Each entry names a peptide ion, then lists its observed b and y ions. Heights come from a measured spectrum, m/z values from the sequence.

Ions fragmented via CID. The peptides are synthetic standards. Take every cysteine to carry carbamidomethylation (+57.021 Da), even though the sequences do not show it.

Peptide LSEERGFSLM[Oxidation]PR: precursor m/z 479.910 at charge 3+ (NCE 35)
175.1190 (Intensität 0.7) "y1"
201.1234 (Intensität 9.1) "b2"
210.1072 (Intensität 0.1) "y3^2"
266.6492 (Intensität 0.7) "y4^2"
272.1717 (Intensität 4.3) "y2"
308.1585 (Intensität 0.7) "b5^2"
310.1653 (Intensität 1.8) "y5^2"
330.1660 (Intensität 0.4) "b3"
336.6692 (Intensität 0.3) "b6^2"
410.2034 (Intensität 2.6) "b7^2"
412.2102 (Intensität 0.1) "y7^2"
419.2071 (Intensität 4.8) "y3"
453.7194 (Intensität 3.7) "b8^2"
459.2086 (Intensität 2.0) "b4"
490.2607 (Intensität 2.1) "y8^2"
510.2614 (Intensität 1.7) "b9^2"
532.2912 (Intensität 3.9) "y4"
554.7820 (Intensität 12.9) "y9^2"
583.7792 (Intensität 3.0) "b10^2"
615.3097 (Intensität 0.6) "b5"
619.3033 (Intensität 100.0) "y10^2"
619.3232 (Intensität 100.0) "y5"
662.8193 (Intensität 79.1) "y11^2"
672.3311 (Intensität 0.6) "b6"
766.3916 (Intensität 0.3) "y6"
819.3995 (Intensität 1.6) "b7"
823.4131 (Intensität 0.4) "y7"
906.4316 (Intensität 1.0) "b8"
1019.5156 (Intensität 0.1) "b9"
1108.5568 (Intensität 0.1) "y9"

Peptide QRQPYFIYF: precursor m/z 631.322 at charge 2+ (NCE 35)
285.1670 (Intensität 2.3) "b2"
329.1496 (Intensität 42.4) "y2"
337.1745 (Intensität 0.2) "b5^2"
410.7086 (Intensität 1.4) "b6^2"
413.2256 (Intensität 4.3) "b3"
442.2336 (Intensität 4.7) "y3"
467.2507 (Intensität 17.2) "b7^2"
510.2783 (Intensität 0.9) "b4"
548.7823 (Intensität 100.0) "b8^2"
567.2925 (Intensität 5.4) "y8^2"
589.3021 (Intensität 5.1) "y4"
673.3416 (Intensität 8.0) "b5"
752.3654 (Intensität 2.4) "y5"
820.4100 (Intensität 14.1) "b6"
849.4182 (Intensität 4.1) "y6"
933.4941 (Intensität 61.3) "b7"
977.4767 (Intensität 1.8) "y7"
1096.5575 (Intensität 4.9) "b8"

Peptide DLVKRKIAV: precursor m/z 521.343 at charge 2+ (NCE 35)
189.1234 (Intensität 3.8) "y2"
229.1183 (Intensität 18.3) "b2"
293.7054 (Intensität 1.4) "y5^2"
302.2074 (Intensität 1.3) "y3"
328.1867 (Intensität 4.0) "b3"
357.7529 (Intensität 11.2) "y6^2"
370.7425 (Intensität 7.8) "b6^2"
407.2871 (Intensität 41.2) "y7^2"
427.2845 (Intensität 43.9) "b7^2"
430.3024 (Intensität 5.7) "y4"
456.2816 (Intensität 1.1) "b4"
462.8031 (Intensität 94.8) "b8^2"
463.8291 (Intensität 100.0) "y8^2"
586.4035 (Intensität 13.7) "y5"
612.3828 (Intensität 3.4) "b5"
714.4985 (Intensität 29.8) "y6"
740.4777 (Intensität 9.3) "b6"
813.5669 (Intensität 11.6) "y7"
853.5618 (Intensität 5.6) "b7"
924.5989 (Intensität 1.2) "b8"
926.6509 (Intensität 0.1) "y8"

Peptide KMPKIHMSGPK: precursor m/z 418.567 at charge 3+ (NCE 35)
147.1128 (Intensität 1.1) "y1"
151.0972 (Intensität 0.1) "y3^2"
179.1014 (Intensität 0.1) "b3^2"
243.1489 (Intensität 6.4) "b4^2"
244.1656 (Intensität 1.2) "y2"
260.1334 (Intensität 1.5) "y5^2"
260.1427 (Intensität 1.5) "b2"
299.6909 (Intensität 0.3) "b5^2"
301.1870 (Intensität 1.4) "y3"
328.6629 (Intensität 5.0) "y6^2"
357.1955 (Intensität 1.0) "b3"
368.2203 (Intensität 1.1) "b6^2"
385.2049 (Intensität 4.5) "y7^2"
388.2191 (Intensität 2.2) "y4"
433.7406 (Intensität 1.2) "b7^2"
449.2524 (Intensität 5.5) "y8^2"
477.2566 (Intensität 1.6) "b8^2"
485.2905 (Intensität 1.4) "b4"
497.7787 (Intensität 100.0) "y9^2"
505.7673 (Intensität 2.7) "b9^2"
519.2595 (Intensität 7.5) "y5"
554.2937 (Intensität 4.6) "b10^2"
563.2990 (Intensität 32.5) "y10^2"
598.3745 (Intensität 1.2) "b5"
656.3185 (Intensität 3.5) "y6"
735.4334 (Intensität 0.1) "b6"
769.4025 (Intensität 3.3) "y7"
866.4739 (Intensität 0.7) "b7"
897.4975 (Intensität 0.3) "y8"
953.5059 (Intensität 0.1) "b8"
994.5502 (Intensität 0.1) "y9"

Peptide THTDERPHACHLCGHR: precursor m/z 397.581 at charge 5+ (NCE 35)
156.5926 (Intensität 0.1) "y2^2"
175.1190 (Intensität 0.8) "y1"
177.0815 (Intensität 0.1) "y4^3"
185.1033 (Intensität 0.1) "y3^2"
214.7762 (Intensität 0.1) "y5^3"
228.0979 (Intensität 0.1) "b4^2"
239.1139 (Intensität 2.9) "b2"
247.4489 (Intensität 0.1) "b6^3"
260.4625 (Intensität 0.8) "y6^3"
265.1186 (Intensität 0.3) "y4^2"
312.1779 (Intensität 0.3) "y2"
313.8061 (Intensität 0.1) "y7^3"
321.6606 (Intensität 3.6) "y5^2"
325.4861 (Intensität 0.5) "b8^3"
337.4851 (Intensität 1.5) "y8^3"
340.1616 (Intensität 0.3) "b3"
349.1652 (Intensität 0.4) "b9^3"
369.1993 (Intensität 1.7) "y3"
383.1714 (Intensität 100.0) "y9^3"
390.1901 (Intensität 0.6) "y6^2"
402.5087 (Intensität 0.1) "b10^3"
415.5223 (Intensität 0.4) "y10^3"
419.1961 (Intensität 0.2) "b7^2"
448.1950 (Intensität 1.4) "b11^3"
455.1885 (Intensität 15.5) "b4"
467.5560 (Intensität 1.1) "y11^3"
470.2054 (Intensität 0.6) "y7^2"
485.8897 (Intensität 0.2) "b12^3"
487.7256 (Intensität 0.6) "b8^2"
505.7240 (Intensität 2.0) "y8^2"
510.5702 (Intensität 1.0) "y12^3"
523.2441 (Intensität 0.1) "b9^2"
529.2300 (Intensität 0.9) "y4"
539.2333 (Intensität 0.3) "b13^3"
574.2535 (Intensität 0.1) "y9^2"
584.2311 (Intensität 0.1) "b5"
603.2595 (Intensität 0.3) "b10^2"
642.3140 (Intensität 0.1) "y5"
671.7889 (Intensität 0.2) "b11^2"
700.8304 (Intensität 0.1) "y11^2"
740.3322 (Intensität 0.1) "b6"
779.3729 (Intensität 0.1) "y6"
837.3849 (Intensität 0.1) "b7"
939.4036 (Intensität 0.1) "y7"
941.9185 (Intensität 0.1) "y15^2"
1010.4407 (Intensität 0.1) "y8"

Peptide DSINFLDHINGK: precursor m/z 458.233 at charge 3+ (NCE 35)
147.1128 (Intensität 0.3) "y1"
203.0663 (Intensität 6.6) "b2"
204.1343 (Intensität 0.7) "y2"
216.1343 (Intensität 0.1) "y4^2"
284.6637 (Intensität 0.9) "y5^2"
316.1503 (Intensität 1.5) "b3"
318.1772 (Intensität 0.4) "y3"
342.1772 (Intensität 3.4) "y6^2"
398.7192 (Intensität 5.7) "y7^2"
430.1932 (Intensität 2.8) "b4"
431.2613 (Intensität 1.5) "y4"
471.7194 (Intensität 0.2) "b8^2"
472.2534 (Intensität 14.0) "y8^2"
528.2615 (Intensität 0.4) "b9^2"
529.2749 (Intensität 100.0) "y9^2"
568.3202 (Intensität 0.6) "y5"
577.2617 (Intensität 1.7) "b5"
585.8170 (Intensität 69.2) "y10^2"
613.7936 (Intensität 0.4) "b11^2"
629.3329 (Intensität 3.8) "y11^2"
683.3471 (Intensität 1.0) "y6"
690.3457 (Intensität 0.9) "b6"
796.4312 (Intensität 0.6) "y7"
805.3727 (Intensität 0.1) "b7"
942.4316 (Intensität 0.1) "b8"
943.4996 (Intensität 0.1) "y8"
1057.5425 (Intensität 0.1) "y9"

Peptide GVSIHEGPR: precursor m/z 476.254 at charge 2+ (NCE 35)
157.0972 (Intensität 4.9) "b2"
175.1190 (Intensität 2.0) "y1"
244.1292 (Intensität 9.4) "b3"
272.1717 (Intensität 3.5) "y2"
298.1510 (Intensität 37.7) "y5^2"
312.1610 (Intensität 2.0) "b6^2"
329.1932 (Intensität 35.3) "y3"
354.6930 (Intensität 15.1) "y6^2"
357.2133 (Intensität 1.1) "b4"
389.1981 (Intensität 6.4) "b8^2"
398.2090 (Intensität 100.0) "y7^2"
447.7432 (Intensität 5.5) "y8^2"
458.2358 (Intensität 52.3) "y4"
494.2722 (Intensität 12.6) "b5"
595.2947 (Intensität 80.3) "y5"
623.3148 (Intensität 16.4) "b6"
680.3362 (Intensität 2.9) "b7"
708.3787 (Intensität 11.7) "y6"
777.3890 (Intensität 2.1) "b8"
795.4108 (Intensität 37.1) "y7"
894.4792 (Intensität 0.1) "y8"

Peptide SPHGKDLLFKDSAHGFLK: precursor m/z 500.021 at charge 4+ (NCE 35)
147.1128 (Intensität 0.8) "y1"
185.0921 (Intensität 4.5) "b2"
201.1201 (Intensität 0.8) "y5^3"
204.1363 (Intensität 0.1) "y3^2"
224.7991 (Intensität 0.1) "y6^3"
253.8098 (Intensität 0.4) "y7^3"
254.1373 (Intensität 0.4) "b5^2"
260.1969 (Intensität 1.1) "y2"
283.4923 (Intensität 0.4) "b8^3"
292.1521 (Intensität 0.4) "y8^3"
301.1765 (Intensität 11.0) "y5^2"
311.6508 (Intensität 0.6) "b6^2"
322.1510 (Intensität 1.7) "b3"
334.8504 (Intensität 0.7) "y9^3"
368.1928 (Intensität 2.9) "b7^2"
375.2135 (Intensität 0.2) "b10^3"
379.1725 (Intensität 0.7) "b4"
380.2110 (Intensität 11.6) "y7^2"
383.8732 (Intensität 6.8) "y10^3"
407.2653 (Intensität 1.6) "y3"
413.5558 (Intensität 0.9) "b11^3"
421.5679 (Intensität 6.2) "y11^3"
424.7349 (Intensität 6.6) "b8^2"
442.5665 (Intensität 2.4) "b12^3"
459.2626 (Intensität 100.0) "y12^3"
464.2867 (Intensität 16.3) "y4"
466.2455 (Intensität 1.1) "b13^3"
507.2674 (Intensität 0.8) "b5"
511.9318 (Intensität 7.3) "b14^3"
530.9390 (Intensität 3.2) "b15^3"
540.3032 (Intensität 1.4) "y14^3"
562.3166 (Intensität 14.2) "b10^2"
575.3062 (Intensität 40.2) "y10^2"
579.9617 (Intensität 12.1) "b16^3"
601.3456 (Intensität 5.1) "y5"
617.6564 (Intensität 15.9) "b17^3"
619.8300 (Intensität 9.8) "b11^2"
622.2944 (Intensität 12.0) "b6"
631.8482 (Intensität 5.6) "y11^2"
637.3476 (Intensität 1.8) "y17^3"
663.3461 (Intensität 0.6) "b12^2"
672.3828 (Intensität 1.6) "y6"
688.3903 (Intensität 5.0) "y12^2"
698.8646 (Intensität 2.5) "b13^2"
735.3784 (Intensität 1.8) "b7"
745.9037 (Intensität 4.9) "y13^2"
759.4148 (Intensität 1.3) "y7"
767.3940 (Intensität 0.6) "b14^2"
809.9512 (Intensität 0.6) "y14^2"
838.4620 (Intensität 1.1) "y15^2"
848.4625 (Intensität 1.6) "b8"
869.4390 (Intensität 1.0) "b16^2"
874.4418 (Intensität 4.3) "y8"
995.5309 (Intensität 0.5) "b9"
1002.5367 (Intensität 0.3) "y9"
1149.6051 (Intensität 0.1) "y10"
1375.7732 (Intensität 0.1) "y12"

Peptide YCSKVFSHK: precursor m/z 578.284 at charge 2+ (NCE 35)
270.1178 (Intensität 2.2) "b4^2"
284.1717 (Intensität 9.8) "y2"
309.1739 (Intensität 1.6) "y5^2"
324.1013 (Intensität 36.9) "b2"
371.2037 (Intensität 10.4) "y3"
373.2214 (Intensität 7.0) "y6^2"
393.1862 (Intensität 5.8) "b6^2"
411.1333 (Intensität 9.1) "b3"
496.7527 (Intensität 58.2) "y8^2"
505.2317 (Intensität 100.0) "b8^2"
518.2722 (Intensität 36.8) "y4"
539.2283 (Intensität 22.3) "b4"
617.3406 (Intensität 35.0) "y5"
638.2966 (Intensität 24.0) "b5"
745.4355 (Intensität 15.3) "y6"
785.3651 (Intensität 13.8) "b6"
832.4676 (Intensität 88.2) "y7"
872.3971 (Intensität 15.9) "b7"
992.4982 (Intensität 8.6) "y8"
1009.4560 (Intensität 60.7) "b8"